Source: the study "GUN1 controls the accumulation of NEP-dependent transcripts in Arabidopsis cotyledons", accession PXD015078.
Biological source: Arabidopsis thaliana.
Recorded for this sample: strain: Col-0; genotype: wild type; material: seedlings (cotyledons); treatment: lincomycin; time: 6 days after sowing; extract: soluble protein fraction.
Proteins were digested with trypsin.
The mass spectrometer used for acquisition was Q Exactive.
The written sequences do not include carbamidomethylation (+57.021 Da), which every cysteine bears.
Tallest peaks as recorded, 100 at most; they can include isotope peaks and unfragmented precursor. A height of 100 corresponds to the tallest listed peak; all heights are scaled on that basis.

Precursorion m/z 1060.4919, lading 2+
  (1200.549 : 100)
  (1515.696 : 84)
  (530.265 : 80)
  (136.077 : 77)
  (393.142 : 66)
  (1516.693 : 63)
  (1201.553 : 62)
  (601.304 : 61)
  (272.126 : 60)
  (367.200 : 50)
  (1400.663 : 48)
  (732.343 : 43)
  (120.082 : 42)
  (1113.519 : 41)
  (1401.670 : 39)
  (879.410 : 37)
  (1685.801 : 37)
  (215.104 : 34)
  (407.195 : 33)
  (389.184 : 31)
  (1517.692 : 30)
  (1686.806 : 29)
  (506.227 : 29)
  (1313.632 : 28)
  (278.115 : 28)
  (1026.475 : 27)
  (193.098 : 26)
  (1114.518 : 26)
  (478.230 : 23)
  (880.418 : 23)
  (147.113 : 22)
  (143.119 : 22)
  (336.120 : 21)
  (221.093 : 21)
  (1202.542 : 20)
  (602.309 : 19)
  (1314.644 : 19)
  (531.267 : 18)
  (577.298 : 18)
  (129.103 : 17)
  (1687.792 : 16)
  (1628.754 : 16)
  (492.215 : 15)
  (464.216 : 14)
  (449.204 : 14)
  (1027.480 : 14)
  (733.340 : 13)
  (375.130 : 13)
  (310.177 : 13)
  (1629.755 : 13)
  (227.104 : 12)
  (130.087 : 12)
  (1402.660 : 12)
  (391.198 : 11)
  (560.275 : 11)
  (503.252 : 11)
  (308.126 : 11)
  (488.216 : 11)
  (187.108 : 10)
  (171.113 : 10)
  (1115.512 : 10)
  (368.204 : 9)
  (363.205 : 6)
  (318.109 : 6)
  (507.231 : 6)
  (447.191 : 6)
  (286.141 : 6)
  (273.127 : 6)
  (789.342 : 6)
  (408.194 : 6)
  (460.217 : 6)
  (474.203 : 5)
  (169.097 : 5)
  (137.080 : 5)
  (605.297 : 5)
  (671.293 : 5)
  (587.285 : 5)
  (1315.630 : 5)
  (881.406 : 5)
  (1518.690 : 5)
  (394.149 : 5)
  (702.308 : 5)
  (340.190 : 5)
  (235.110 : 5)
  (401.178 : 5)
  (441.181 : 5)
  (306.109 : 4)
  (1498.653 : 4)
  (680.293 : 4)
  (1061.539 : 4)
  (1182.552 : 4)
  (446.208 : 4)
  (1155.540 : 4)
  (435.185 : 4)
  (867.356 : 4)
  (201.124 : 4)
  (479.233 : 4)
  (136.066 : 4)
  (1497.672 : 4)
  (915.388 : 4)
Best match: VDGYGIDSLSSFFMAYGYK
Probability correct: 99%
Runners-up: none close
Chemical formula: C99H138N20O30S | Error: +4.0 ppm | Explained intensity: 85% | Residues whose order the peaks leave open: V1-D2
Assigned peaks: y1+ = 147.113 | y2+ = 310.177 | y3+ = 367.200 | y4+ = 530.265 | y5+ = 601.304 | y6+ = 732.343 | y7+ = 879.410 | y8+ = 1026.475 | y9+ = 1113.519 | y10+ = 1200.549 | y11+ = 1313.632 | y12+ = 1400.663 | y13+ = 1515.696 | y14+ = 1628.754 | y15+ = 1685.801 | b2+ = 215.104 | b3+ = 272.126 | b4+ = 435.185 | b5+ = 492.215 | b6+ = 605.297 | y1-H2O+ = 129.103 | y1-NH3+ = 130.087 | y10-H2O+ = 1182.552 | y13-H2O+ = 1497.672 | y13-NH3+ = 1498.653 | b5-H2O+ = 474.203 | b6-H2O+ = 587.285 | b7-H2O+ = 702.308 | b8-H2O+ = 789.342 | a2+ = 187.108 | a4+ = 407.195 | a5+ = 464.216 | a6+ = 577.298 | int GI-CO = 143.119 | int GI = 171.113 | int GY-CO = 193.098 | int SL = 201.124 | int GY = 221.093 | int SF = 235.110 | int GYG = 278.115 | int GID = 286.141 | int DGY = 336.120 | int GYGI = 391.198 | int DGYG = 393.142 | int YGID = 449.204 | immonium F = 120.082 | immonium Y = 136.077 | immonium Y isotope = 137.080 | b3+ isotope = 273.127 | y3+ isotope = 368.204 | int DGYG isotope = 394.149 | y4+ isotope = 531.267 | y5+ isotope = 602.309 | y6+ isotope = 733.340 | y7+ isotope = 880.418 | y8+ isotope = 1027.480 | y9+ isotope = 1114.518 | y9+ 2nd isotope = 1115.512 | y10+ isotope = 1201.553 | y11+ isotope = 1314.644 | y12+ isotope = 1401.670 | y13+ isotope = 1516.693 | y13+ 2nd isotope = 1517.692 | y13+ 3rd isotope = 1518.690 | y14+ isotope = 1629.755 | y15+ isotope = 1686.806